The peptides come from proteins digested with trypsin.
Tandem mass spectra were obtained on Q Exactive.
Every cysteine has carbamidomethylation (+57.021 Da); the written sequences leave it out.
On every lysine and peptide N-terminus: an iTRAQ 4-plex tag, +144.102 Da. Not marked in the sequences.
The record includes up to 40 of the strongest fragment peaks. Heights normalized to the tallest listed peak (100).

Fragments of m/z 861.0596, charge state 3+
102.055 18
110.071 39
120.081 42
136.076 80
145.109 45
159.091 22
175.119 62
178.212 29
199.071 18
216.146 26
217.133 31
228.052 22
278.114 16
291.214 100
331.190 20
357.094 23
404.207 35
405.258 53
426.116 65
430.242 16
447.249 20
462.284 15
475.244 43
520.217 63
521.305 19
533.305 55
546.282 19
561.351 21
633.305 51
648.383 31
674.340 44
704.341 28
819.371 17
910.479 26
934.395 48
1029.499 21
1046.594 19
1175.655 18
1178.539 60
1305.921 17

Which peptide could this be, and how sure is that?
#1 DMELADDYQSPFDFDSGVNK [0.99]

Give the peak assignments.
102.06: immonium E, 120.08: immonium F, 136.08: immonium Y, 145.11: tag ion, 291.21: y1+, 405.26: y2+, 520.22: b3+, 561.35: y4+, 633.31: b4+, 648.38: y5+, 704.34: b5+, 819.37: b6+, 910.48: y7+, 934.40: b7+

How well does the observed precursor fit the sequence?
The error is 0.0 ppm, given a calculated m/z of 861.0596.

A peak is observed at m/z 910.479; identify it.
What appears at m/z 910.479 is y7+, namely the last 7 residues (FDSGVNK), charge 1+.